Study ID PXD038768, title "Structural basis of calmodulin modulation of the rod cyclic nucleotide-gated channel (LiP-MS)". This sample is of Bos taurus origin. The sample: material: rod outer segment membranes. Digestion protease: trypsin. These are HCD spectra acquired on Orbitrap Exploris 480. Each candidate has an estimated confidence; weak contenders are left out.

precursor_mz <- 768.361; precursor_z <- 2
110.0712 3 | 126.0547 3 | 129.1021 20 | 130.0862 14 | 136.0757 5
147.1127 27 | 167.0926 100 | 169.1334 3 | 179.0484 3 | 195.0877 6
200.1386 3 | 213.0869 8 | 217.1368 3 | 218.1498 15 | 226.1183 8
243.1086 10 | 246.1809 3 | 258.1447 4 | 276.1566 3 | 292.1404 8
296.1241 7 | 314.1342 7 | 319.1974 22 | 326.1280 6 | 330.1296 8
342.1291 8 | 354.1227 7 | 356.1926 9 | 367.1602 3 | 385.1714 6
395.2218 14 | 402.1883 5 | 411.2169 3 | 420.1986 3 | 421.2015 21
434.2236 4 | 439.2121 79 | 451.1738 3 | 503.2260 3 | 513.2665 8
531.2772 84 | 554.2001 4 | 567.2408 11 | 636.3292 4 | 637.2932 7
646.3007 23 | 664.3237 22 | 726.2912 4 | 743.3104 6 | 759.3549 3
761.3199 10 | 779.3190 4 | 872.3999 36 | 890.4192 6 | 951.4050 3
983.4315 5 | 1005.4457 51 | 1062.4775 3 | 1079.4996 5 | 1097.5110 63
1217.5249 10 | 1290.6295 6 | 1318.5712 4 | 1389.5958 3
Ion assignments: 147.11 y1 +K, 218.15 y2 +A, 319.20 y3 +T, 434.22 y4 +D, 531.28 y5 +P, 646.30 y6 +D, 872.40 y8 +PE, 1097.51 y10 +PQ, 439.21 b3 +LMH(cam), 664.32 b5 +PQ, 890.42 b7 +PE, 1005.45 b8 +D, 503.23 b8^2, 1217.52 b10 +PD, 1318.57 b11 +T, 129.10 y1-18, 130.09 y1-17, 200.14 y2-18, 513.27 y5-18, 983.43 y9-17, 1079.50 y10-18, 637.29 y11-18^2, 421.20 b3-18, 217.14 a2, 411.22 a3, 636.33 a5, 759.35 parent-18^2, 213.09 int(DP), 226.12 int(PQ), 292.14 int(H(cam)P), 296.12 int(PDT-18), 314.13 int(PDT), 326.13 int(MH(cam)), 342.13 int(PED), 385.17 int(PDTA), 420.20 int(H(cam)PQ), 567.24 int(PQPED), 110.07 H immonium
Suggested sequence: LMH(cam)PQPEDPDTAK (55%) / (cam)-LMHPQPEDPDTAK (15%) / none of these (30%)
Positional isomers that this scan does not fully resolve.
Measured neutral mass: 1534.707 Da